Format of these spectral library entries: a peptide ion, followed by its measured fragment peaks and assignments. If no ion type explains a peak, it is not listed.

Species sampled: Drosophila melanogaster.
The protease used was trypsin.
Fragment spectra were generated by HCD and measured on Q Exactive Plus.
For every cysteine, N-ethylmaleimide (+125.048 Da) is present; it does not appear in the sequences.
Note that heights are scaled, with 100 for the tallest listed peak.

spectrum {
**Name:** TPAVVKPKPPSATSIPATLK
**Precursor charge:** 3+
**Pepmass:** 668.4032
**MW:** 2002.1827
  Peak m/z          I Annotation
   591.841        100     y12 2+
   634.720         48     y19 3+
   270.145         47         b3
   817.996         47     y16 2+
   662.399         41   p-H2O 3+
   369.214         39         b4
   768.462         31     y15 2+
   903.048         31     y18 2+
   171.113         28         a2
   704.414         27     y14 2+
   529.335         25         y5
   199.108         22         b2
   867.530         22     y17 2+
   468.282         21         b5
  1085.620         21        y11
  1182.674         19        y12
   226.155         18    int(KP)
   159.077         18    int(SA)
   602.368         15     y18 3+
   341.218         15         a4
   737.936         14     b15 2+
   252.134         13     b3-H2O
   147.113         12         y1
   821.524         12         b8
   830.498         12         y8
   596.377         11         b6
   268.166         10   int(PAV)
   169.097         10    int(PA)
   260.197          9         y2
   729.444          8         y7
   988.568          8        y10
   459.792          8      b9 2+
   185.092          8    int(PS)
   582.836          7 y12-H2O 2+
   728.932          7 b15-H2O 2+
   450.271          7     b5-H2O
   901.537          7         y9
   872.505          6     b18 2+
   587.353          6     b12 2+
   228.171          6    int(VK)
  1407.821          6        y14
   361.245          6         y3
   351.203          6     b4-H2O
   863.500          5 b18-H2O 2+
   440.286          5         a5
   821.983          5     b17 2+
   367.234          5  int(PAVV)
}
Est. probability: 99%

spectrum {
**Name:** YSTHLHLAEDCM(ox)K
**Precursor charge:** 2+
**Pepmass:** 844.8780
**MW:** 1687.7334
  Peak m/z          I Annotation
   812.876        100 p-CH4SO 2+
  1087.455         25         y8
   602.295         24         b5
  1023.457         18   y8-CH4SO
   489.210         15         b4
   522.206         14         y3
  1167.546         14        b10
   574.300         14         a5
   836.371         14 p-H2O 2+ isotope
   739.354         13         b6
   129.103         13     y1-H2O
   852.437         12         b7
   835.868         11   p-H2O 2+
  1052.515         10         b9
   669.303         10     y10 2+
   950.395          9         y7
   147.113          9         y1
   719.829          8     y11 2+
   458.207          8   y3-CH4SO
  1200.539          8         y9
   461.215          8         a4
  1136.540          8   y9-CH4SO
   886.400          7   y7-CH4SO
   687.828          7 y11-CH4SO 2+
   584.279          7     b10 2+
   773.313          6   y6-CH4SO
   923.474          6         b8
   637.232          6         y4
   637.806          5 y10-CH4SO 2+ isotope
   130.087          5     y1-NH3
   294.149          5         y2
   637.306          5 y10-CH4SO 2+
   573.233          4   y4-CH4SO
   251.150          4    int(HL)
   766.276          4         y5
   185.128          4    int(LA)
   763.343          4     y12 2+
   731.844          4 y12-CH4SO 2+ isotope
  1395.603          4        b11
   731.342          4 y12-CH4SO 2+
   230.150          3   y2-CH4SO
}
Est. probability: 99%

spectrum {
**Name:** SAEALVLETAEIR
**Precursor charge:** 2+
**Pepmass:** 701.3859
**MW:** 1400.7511
  Peak m/z          I Annotation
   831.458        100         y7
   930.526         84         y8
   718.374         46         y6
   359.156         44         b4
   472.241         35         b5
   159.077         33         b2
  1043.611         29         y9
   288.119         28         b3
   589.331         24         y5
   454.230         20     b5-H2O
   175.119         18         y1
   571.310         17         b6
   201.087         16    int(AE)
   131.082         16         a2
   341.146         15     b4-H2O
  1114.648         14        y10
   288.203         14         y2
   185.165         12 int(LV-CO)
   444.246         12         a5
   488.283         11         y4
   417.246          9         y3
   185.128          9    int(AL)
   553.300          9     b6-H2O
   213.160          8    int(LV)
   272.124          8   int(AEA)
   102.055          8 immonium E
   314.171          6   int(EAL)
}
Est. probability: 99%

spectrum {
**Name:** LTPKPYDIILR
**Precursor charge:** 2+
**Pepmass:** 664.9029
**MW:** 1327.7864
  Peak m/z          I Annotation
   889.515        100         y7
   655.897         56   p-H2O 2+
   557.835         46      y9 2+
   136.076         23 immonium Y
  1114.662         20         y9
   175.119         16         y1
   187.144         15         a2
   215.139         15         b2
   514.371         11         y4
   445.261          9      y7 2+
   608.361          8     y10 2+
   509.308          8      y8 2+
}
Est. probability: 99%